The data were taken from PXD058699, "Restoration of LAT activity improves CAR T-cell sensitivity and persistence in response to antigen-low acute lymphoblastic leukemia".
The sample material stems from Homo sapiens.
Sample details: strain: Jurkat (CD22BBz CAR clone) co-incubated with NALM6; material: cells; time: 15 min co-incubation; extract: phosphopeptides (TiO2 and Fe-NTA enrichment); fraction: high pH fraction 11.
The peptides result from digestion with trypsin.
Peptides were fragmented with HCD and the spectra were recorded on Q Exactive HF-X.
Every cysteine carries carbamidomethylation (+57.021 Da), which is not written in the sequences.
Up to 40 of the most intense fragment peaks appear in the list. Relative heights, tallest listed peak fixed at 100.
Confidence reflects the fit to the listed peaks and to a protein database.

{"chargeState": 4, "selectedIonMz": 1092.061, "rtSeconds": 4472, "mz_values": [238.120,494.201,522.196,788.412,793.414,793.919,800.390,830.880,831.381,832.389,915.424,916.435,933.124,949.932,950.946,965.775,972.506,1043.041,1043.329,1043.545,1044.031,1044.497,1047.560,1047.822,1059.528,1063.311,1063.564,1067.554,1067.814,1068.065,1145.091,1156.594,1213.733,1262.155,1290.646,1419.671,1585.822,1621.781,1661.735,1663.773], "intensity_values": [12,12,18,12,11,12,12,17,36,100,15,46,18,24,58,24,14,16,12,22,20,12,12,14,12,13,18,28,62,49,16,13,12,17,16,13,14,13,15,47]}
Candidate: AQNLVLPNR[Label:13C(6)]K[Label:2H(4)]S[Phospho]PS[Phospho]PVAPHPSTFVATPASHNLVNQTNGTTK[Label:2H(4)]
ID confidence: doubtful
Observed mass: 4364.215 Da
Labelled peaks:
793.414 → y15++
793.919 → y15++ M+1
1044.031 → y20-H2O++
1067.554 → precursor-H3PO4++++
1067.814 → precursor-H3PO4++++ M+1
1068.065 → precursor-H3PO4++++ M+2
1145.091 → y22++
1213.733 → b11-H3PO4+
1262.155 → y24++
1585.822 → y15+